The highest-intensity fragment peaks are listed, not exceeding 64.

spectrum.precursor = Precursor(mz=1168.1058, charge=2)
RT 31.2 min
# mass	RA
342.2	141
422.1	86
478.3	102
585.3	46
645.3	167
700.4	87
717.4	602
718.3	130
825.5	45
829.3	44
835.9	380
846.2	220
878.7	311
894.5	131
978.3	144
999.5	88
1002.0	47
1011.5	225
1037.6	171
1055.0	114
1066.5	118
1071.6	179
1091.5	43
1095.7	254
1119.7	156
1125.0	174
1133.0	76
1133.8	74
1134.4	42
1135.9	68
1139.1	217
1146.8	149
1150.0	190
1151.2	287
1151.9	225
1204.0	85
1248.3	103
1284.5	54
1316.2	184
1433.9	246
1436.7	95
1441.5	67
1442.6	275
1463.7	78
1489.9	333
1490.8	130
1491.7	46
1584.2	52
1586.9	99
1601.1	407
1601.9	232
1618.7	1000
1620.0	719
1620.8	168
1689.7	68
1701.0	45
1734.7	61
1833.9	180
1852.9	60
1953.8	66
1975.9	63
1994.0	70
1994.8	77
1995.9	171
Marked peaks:
342.2 b3
422.1 b4-NH3
585.3 b5-NH3
700.4 b6-NH3
717.4 b6
718.3 b6 13C
829.3 b7-NH3
846.2 b7
894.5 y7
1071.6 b9
1133.0 y18^2+
1134.4 y9-NH3
1151.9 y9
1441.5 b12
1489.9 y12
1490.8 y12 13C
1586.9 b13-H2O
1618.7 y13
1833.9 b15
1975.9 y16-H2O
1994.0 y16
ID: ANRPYDEPKLQEYTQTILR - 0.90
Mods: none
Formula: C103H163N29O33
Error: +0.1 ppm
Matched intensity: 37%
Cleavages seen: 8 of 18
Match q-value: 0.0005
Organism: Rattus norvegicus
Neutral mass: 2334.197 Da
Order not fixed by the main ion series: N2-R3, P4-D6, P8-K9, Q11-E12, Y13-Q15, T16-R19

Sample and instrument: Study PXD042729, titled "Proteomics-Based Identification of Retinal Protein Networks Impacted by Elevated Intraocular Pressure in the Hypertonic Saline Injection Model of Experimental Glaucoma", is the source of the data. Species sampled: Rattus norvegicus. Experimental condition: strain: Brown Norway; material: retina; health: ocular hypertension; treatment: hypertonic saline episcleral vein injection; time: 3 weeks after ocular hypertension. The digest was prepared with trypsin. The instrument was LTQ Orbitrap Velos. Fragments were measured at unit resolution, so match them within 0.5 m/z.